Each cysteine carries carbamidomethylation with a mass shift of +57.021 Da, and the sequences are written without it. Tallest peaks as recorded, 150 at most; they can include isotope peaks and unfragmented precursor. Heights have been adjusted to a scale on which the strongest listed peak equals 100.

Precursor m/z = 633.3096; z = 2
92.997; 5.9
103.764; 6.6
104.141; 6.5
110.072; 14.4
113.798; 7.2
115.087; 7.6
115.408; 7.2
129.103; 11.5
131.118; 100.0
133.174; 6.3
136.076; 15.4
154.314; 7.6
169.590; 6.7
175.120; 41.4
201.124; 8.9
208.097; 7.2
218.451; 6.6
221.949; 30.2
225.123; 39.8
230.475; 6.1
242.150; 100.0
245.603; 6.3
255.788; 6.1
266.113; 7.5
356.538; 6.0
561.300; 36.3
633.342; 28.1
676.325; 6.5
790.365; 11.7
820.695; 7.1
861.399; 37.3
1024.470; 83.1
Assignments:
175.120  y1 +R
561.300  y5
676.325  y6 +D
790.365  y7 +N
861.399  y8 +A
1024.470  y9 +Y
242.150  b2 +IQ
225.123  b2-NH3
136.076  immonium Y
Match: IQYANDAESVR, 0.99
Mods: none; Molecular formula: C53H84N16O20; Theoretical neutral mass: 1264.6048 Da; Mass error: -0.1 ppm; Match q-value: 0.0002; Neutral mass: 1264.605 Da; Residues whose order the peaks leave open: I1-Q2, A7-V10

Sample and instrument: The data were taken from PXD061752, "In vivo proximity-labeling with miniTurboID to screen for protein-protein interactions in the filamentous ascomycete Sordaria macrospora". The sample derives from Sordaria macrospora. Proximity labeling (BioID) with a smaller miniTurboID biotin ligase was tested in the filamentous fungus Sordaria macrospora, using the STRIPAK interactor SCI1 as bait. Strains expressing SCI1-TurboID, SCI1-miniTurboID (complementing a sci1 deletion) or free TurboID (control) were grown in three biological replicates, and biotinylated proteins were enriched and identified by label-free LC-MS. Conditions of this sample: material: mycelium, biotin affinity-enriched proteins; medium: Biomalt maize medium. The enzyme used for digestion was trypsin. Mass spectrometer used: Q Exactive HF. The software merged each recognised isotope cluster into one peak at charge 1.